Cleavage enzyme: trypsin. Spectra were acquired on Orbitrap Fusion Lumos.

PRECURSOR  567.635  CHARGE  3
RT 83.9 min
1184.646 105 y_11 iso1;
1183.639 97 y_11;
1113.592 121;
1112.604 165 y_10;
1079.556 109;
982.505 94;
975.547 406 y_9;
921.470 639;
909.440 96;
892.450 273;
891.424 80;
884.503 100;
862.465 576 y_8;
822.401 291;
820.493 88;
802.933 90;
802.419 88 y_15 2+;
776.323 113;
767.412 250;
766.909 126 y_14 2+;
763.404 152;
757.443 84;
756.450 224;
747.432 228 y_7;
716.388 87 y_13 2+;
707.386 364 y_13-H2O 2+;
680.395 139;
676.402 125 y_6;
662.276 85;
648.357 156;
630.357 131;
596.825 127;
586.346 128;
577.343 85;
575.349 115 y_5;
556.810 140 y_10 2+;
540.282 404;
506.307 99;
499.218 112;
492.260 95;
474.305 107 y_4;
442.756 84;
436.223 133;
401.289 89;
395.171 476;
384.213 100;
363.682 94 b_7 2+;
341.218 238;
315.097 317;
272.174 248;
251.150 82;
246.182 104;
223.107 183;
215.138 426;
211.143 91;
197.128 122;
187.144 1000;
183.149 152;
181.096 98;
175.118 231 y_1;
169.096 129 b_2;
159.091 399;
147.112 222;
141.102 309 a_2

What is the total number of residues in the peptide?
Peptide length = 16 residues.

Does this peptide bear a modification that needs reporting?
No modifications to list.

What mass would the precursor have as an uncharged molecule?
1699.883 Da. Working: subtract the proton mass 1.00728 from the m/z, then multiply by 3.

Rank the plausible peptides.
PATTFAHLDATTVLSR
Confidence in the match: 99%
Runners-up: nothing close

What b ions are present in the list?
b2 and b7.

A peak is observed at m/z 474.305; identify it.
The annotation at m/z 474.305 is y_4, which stands for the last 4 residues (VLSR), charge 1+.

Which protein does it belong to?
ATP synthase F(1) complex subunit beta, mitochondrial (ATP5F1B, P06576), residues 372 to 387.

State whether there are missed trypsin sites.
It has none.